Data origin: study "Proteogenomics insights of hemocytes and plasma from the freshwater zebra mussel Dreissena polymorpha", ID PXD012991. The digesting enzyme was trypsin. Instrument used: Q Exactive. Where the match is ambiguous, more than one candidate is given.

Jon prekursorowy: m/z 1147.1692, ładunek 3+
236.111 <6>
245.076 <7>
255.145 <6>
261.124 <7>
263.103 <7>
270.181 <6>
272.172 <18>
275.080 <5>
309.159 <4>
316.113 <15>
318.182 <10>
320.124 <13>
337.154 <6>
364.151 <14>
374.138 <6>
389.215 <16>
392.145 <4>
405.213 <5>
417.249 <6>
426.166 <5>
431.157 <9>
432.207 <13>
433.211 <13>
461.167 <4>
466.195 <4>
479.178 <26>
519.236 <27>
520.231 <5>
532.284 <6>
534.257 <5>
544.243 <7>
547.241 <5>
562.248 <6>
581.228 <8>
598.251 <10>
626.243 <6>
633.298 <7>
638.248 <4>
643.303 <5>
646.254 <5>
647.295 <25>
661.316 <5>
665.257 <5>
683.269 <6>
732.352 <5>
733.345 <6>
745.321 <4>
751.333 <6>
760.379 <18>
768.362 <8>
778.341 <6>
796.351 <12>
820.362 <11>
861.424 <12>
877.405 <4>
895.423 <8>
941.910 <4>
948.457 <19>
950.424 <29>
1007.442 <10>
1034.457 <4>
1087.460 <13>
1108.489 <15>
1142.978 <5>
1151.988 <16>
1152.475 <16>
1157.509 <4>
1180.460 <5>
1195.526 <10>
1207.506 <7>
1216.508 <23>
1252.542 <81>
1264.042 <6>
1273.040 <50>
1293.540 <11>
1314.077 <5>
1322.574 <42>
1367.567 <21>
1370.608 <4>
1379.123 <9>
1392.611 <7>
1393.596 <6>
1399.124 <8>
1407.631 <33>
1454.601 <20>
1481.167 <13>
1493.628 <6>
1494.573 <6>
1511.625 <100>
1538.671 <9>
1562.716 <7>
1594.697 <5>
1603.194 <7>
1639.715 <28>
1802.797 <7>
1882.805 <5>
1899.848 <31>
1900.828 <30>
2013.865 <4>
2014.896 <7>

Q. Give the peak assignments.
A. 272.172 = y2 +PR, 432.207 = y3 +C(cam), 519.236 = y4 +S, 647.295 = y5 +Q, 760.379 = y6 +L, 861.424 = y7 +T, 948.457 = y8 +S, 1108.489 = y9 +C(cam), 1195.526 = y10 +S, 1252.542 = y11 +G, 1367.567 = y12 +D, 1454.601 = y13 +S, 1511.625 = y14 +G, 1639.715 = y15 +K, 820.362 = y15++, 1802.797 = y16 +Y, 1899.848 = y17 +P, 950.424 = y17++, 2013.865 = y18 +N, 1007.442 = y18++, 1087.460 = y19++ +C(cam), 1151.988 = y20++ +E, 1216.508 = y21++ +E, 1273.040 = y22++ +L, 1322.574 = y23++ +V, 1379.123 = y24++ +L, 1407.631 = y25++ +G, 1481.167 = y26++ +F, 1538.671 = y27++ +D, 1603.194 = y28++ +E, 364.151 = b3 +YAE, 479.178 = b4 +D, 626.243 = b5 +F, 683.269 = b6 +G, 796.351 = b7 +L, 895.423 = b8 +V, 255.145 = y2-NH3, 1493.628 = y14-H2O, 1882.805 = y17-NH3, 941.910 = y17-NH3++, 1142.978 = y20-H2O++, 1207.506 = y21-H2O++, 1264.042 = y22-H2O++, 1314.077 = y23-NH3++, 1370.608 = y24-NH3++, 1399.124 = y25-NH3++, 1594.697 = y28-NH3++, 461.167 = b4-H2O, 665.257 = b6-H2O, 778.341 = b7-H2O, 877.405 = b8-H2O, 1157.509 = b21-H2O++, 598.251 = a5, 768.362 = a7, 245.076 = internal ED, 261.124 = internal PY, 263.103 = internal DF, 270.181 = internal GLV, 275.080 = internal C(cam)N, 316.113 = internal AED, 318.182 = internal FGL, 320.124 = internal DFG, 374.138 = internal EDF-H2O, 392.145 = internal EDF, 417.249 = internal FGLV, 433.211 = internal DFGL

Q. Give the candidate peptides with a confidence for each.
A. YAEDFGLVLEEC(cam)NPYKGSDGSC(cam)STLQSC(cam)PR
Confidence: 0.99
Other candidates: none

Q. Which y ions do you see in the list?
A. y2, y3, y4, y5, y6, y7, y8, y9, y10, y11, y12, y13, y14, y15, y16, y17, y18, y19, y20, y21, y22, y23, y24, y25, y26, y27 and y28.

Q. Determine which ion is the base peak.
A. The identity of the m/z 1511.625 peak is y14: the last 14 residues (GSDGSCSTLQSCPR), charge 1+.

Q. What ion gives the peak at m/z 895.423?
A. The ion b8 gives the peak at m/z 895.423; it corresponds to the first 8 residues (YAEDFGLV), charge 1+.

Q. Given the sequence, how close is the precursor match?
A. The calculated m/z is 1147.1674, so the error is +1.6 ppm.